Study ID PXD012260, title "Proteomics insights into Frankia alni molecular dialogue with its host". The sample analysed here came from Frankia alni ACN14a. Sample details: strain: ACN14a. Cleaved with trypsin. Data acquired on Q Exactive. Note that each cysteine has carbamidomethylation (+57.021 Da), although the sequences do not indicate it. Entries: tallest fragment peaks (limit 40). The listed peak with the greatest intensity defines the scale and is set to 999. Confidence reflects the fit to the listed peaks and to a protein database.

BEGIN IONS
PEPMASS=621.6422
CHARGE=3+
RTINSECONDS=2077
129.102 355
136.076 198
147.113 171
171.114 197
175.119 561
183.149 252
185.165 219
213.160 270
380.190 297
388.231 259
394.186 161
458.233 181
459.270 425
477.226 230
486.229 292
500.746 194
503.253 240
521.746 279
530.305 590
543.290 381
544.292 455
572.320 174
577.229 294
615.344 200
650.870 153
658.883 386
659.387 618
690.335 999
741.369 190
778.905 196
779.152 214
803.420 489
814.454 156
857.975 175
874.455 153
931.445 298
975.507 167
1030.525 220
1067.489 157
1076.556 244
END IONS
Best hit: AHHACPITTALCAAAAAR, 99%
Molecular formula: C77H127N27O23S2
Error: +0.4 ppm
Bond coverage: 10 of 17
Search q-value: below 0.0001
Protein: Methylitaconate delta2-delta3-isomerase (FRAAL5281, Q0RF37)
Residues: 350-367
Order taken from the database: A1-C5, P6-I7
Annotation:
y1	175.12
y4	388.23
b7(2+)	394.19
y5	459.27
b9-H2O(2+)	486.23
b10-H2O(2+)	521.75
y6	530.31
b5	577.23
y7	690.34
y8	803.42
y9	874.46
y10	975.51
y11	1076.56